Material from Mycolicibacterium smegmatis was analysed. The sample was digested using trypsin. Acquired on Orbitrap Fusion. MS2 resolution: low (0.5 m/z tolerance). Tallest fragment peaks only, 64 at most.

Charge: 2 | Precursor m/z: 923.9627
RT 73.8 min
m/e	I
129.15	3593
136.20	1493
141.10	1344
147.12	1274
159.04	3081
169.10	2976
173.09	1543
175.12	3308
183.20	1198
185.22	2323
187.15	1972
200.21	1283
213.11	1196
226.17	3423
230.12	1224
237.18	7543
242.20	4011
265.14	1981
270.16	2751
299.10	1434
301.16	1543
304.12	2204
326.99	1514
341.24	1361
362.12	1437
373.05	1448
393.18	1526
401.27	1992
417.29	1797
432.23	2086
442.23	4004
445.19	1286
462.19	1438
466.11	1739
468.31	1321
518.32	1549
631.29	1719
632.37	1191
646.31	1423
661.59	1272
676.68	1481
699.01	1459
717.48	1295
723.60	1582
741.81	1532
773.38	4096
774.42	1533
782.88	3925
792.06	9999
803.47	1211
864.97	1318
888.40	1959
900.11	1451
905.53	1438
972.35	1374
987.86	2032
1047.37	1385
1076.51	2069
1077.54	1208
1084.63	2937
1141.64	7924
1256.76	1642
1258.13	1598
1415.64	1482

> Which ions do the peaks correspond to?
136.20 immonium Y, 175.12 y1, 237.18 a2, 265.14 b2, 304.12 y2, 362.12 b3, 417.29 y3, 462.19 a5, 631.29 y5, 773.38 y7, 774.42 y7 iso1, 782.88 y16-H2O^2, 792.06 y16^2, 888.40 y8, 1084.63 y10, 1141.64 y11, 1256.76 y12

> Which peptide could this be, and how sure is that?
TYPAGTDGPVDAATLIER
How sure: 99%

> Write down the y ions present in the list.
y1, y2, y3, y5, y7, y8, y10, y11, y12 and y16.